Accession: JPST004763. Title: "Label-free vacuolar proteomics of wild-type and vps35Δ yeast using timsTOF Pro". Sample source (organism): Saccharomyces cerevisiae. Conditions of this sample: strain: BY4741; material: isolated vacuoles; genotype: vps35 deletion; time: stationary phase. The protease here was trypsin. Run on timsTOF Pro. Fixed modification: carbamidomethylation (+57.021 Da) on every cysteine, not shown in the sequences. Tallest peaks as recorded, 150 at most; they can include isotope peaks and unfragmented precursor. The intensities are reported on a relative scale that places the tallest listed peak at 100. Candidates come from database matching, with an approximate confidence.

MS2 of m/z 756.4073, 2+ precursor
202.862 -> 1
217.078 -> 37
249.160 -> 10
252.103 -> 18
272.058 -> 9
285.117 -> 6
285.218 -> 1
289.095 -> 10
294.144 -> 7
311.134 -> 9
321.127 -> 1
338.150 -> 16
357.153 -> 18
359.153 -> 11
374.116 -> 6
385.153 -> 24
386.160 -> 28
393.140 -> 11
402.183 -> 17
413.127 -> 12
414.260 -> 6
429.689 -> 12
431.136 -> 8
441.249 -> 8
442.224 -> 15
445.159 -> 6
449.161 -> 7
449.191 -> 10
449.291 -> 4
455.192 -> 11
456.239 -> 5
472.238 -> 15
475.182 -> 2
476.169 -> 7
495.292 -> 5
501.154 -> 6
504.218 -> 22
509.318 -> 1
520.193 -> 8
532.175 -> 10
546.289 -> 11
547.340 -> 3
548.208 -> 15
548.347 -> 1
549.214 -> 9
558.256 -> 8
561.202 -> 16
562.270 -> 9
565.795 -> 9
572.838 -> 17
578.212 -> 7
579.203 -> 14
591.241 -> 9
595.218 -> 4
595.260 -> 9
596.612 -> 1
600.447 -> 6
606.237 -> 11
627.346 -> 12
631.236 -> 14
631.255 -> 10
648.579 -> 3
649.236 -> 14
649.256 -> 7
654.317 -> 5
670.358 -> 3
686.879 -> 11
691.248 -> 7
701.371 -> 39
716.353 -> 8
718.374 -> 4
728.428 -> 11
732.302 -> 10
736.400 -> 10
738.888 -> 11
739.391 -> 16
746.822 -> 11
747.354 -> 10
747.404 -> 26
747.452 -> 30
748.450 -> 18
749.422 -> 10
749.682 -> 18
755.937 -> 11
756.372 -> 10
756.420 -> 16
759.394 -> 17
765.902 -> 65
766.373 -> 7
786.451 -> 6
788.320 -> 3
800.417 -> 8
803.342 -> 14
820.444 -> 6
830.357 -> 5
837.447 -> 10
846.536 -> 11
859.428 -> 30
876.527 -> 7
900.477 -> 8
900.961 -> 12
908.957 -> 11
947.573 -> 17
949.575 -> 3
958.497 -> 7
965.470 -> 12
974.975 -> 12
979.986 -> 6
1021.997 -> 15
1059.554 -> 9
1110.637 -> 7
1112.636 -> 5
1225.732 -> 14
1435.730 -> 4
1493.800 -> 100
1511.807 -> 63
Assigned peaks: 547.340 y5, 747.452 y7, 846.536 y8, 947.573 y9, 1110.637 y10, 289.095 b2, 402.183 b3, 965.470 b8, 385.153 b3-NH3, 548.208 b4-NH3, 649.256 b5-NH3, 747.354 b6-H2O, 747.404 prec-H2O++, 1511.807 prec, 548.347 y5 isotope, 549.214 b4-NH3 isotope, 748.450 y7 isotope
Peptide: QCLYTVSLLSSLK
ID confidence: strong, 90%
Formula: C67H114N16O21S
Calculated mass: 1510.8065 Da
Error: -4.3 ppm
Backbone bonds with an ion: 6 of 12
Organism: Saccharomyces cerevisiae
Stretches of unproven order: Q1-C2, S7-L8, L9-K13